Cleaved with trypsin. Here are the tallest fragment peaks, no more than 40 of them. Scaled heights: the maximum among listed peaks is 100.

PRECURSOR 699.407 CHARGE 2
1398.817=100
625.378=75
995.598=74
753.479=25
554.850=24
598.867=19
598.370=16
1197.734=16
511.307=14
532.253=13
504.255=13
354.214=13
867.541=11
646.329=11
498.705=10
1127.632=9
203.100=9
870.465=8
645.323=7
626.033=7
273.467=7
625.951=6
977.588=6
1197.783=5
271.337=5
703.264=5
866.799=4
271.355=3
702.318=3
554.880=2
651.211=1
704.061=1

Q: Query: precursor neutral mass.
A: The neutral mass is 1396.799 Da, from (m/z − 1.00728) × 2.

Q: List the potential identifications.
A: {"MASLELKPQKPR": 0.99}

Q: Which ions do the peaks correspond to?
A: {"KPQ internal": 354.214, "y4-17": 511.307, "b5": 532.253, "y9^2": 554.850, "y10^2": 598.370, "y10^2 iso1": 598.867, "y5": 625.378, "b6": 645.323, "y6": 753.479, "b8": 870.465, "y8-18": 977.588, "y8": 995.598}

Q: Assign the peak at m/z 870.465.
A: m/z 870.465: b8, the first 8 residues (MASLELKP), charge 1+.

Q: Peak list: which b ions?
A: b5, b6 and b8.

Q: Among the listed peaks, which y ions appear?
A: y5, y6, y8, y9 and y10.

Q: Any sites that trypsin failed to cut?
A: None present.